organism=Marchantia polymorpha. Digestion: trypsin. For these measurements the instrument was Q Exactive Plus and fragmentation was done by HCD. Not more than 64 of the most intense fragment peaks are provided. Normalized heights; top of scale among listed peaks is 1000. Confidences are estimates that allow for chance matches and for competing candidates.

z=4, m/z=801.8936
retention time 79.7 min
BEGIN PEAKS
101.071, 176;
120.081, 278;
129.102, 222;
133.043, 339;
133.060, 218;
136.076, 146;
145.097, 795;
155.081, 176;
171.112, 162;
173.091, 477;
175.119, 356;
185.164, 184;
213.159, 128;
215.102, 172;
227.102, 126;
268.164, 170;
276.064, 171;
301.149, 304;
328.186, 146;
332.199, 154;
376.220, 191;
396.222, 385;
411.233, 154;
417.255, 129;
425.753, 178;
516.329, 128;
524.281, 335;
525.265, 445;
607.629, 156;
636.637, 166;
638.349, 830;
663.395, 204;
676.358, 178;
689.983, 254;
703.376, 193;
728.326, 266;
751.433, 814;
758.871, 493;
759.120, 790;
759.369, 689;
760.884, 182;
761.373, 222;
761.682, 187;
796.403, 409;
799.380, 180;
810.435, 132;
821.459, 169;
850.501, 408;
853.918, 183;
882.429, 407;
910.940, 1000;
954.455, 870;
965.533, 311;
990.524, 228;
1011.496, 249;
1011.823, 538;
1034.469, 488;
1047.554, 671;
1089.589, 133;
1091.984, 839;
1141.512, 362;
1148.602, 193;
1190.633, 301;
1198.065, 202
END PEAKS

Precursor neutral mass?
3203.545 Da, i.e. (m/z − 1.00728) × 4.

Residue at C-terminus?
Arginine [R].

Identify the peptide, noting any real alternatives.
TAPGLQEILVDC[Carbamidomethyl]SGGDADEKTPESAFVNKR - confident

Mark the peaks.
101.071  Q immonium
120.081  F immonium
133.043  C(cam) immonium
145.097  a2
155.081  b2-H2O
171.112  internal GL
173.091  b2
175.119  y1
185.164  internal LV-CO
213.159  internal LV
215.102  internal VD
227.102  internal PE
268.164  internal PGL
276.064  internal DC[Carbamidomethyl]
328.186  internal LVD
332.199  y5^2+
396.222  internal PGLQ
411.233  y7^2+
417.255  y3
516.329  y4
524.281  y9^2+
525.265  internal PGLQE
607.629  y17^3+
636.637  y18^3+
638.349  internal PGLQEI
663.395  y5
689.983  y19^3+
703.376  y12^2+
728.326  y20^3+
758.871  y28^4+
759.120  y28^4+ isotope
759.369  y28^4+ 2nd isotope
760.884  y13^2+
796.403  y14^2+
810.435  b8
821.459  y7
853.918  y15^2+
882.429  y16^2+
910.940  y17^2+
954.455  y18^2+
1011.496  y28^3+
1011.823  y28^3+ isotope
1034.469  y19^2+
1047.554  y9
1091.984  y20^2+
1141.512  y21^2+
1148.602  y10
1198.065  y22^2+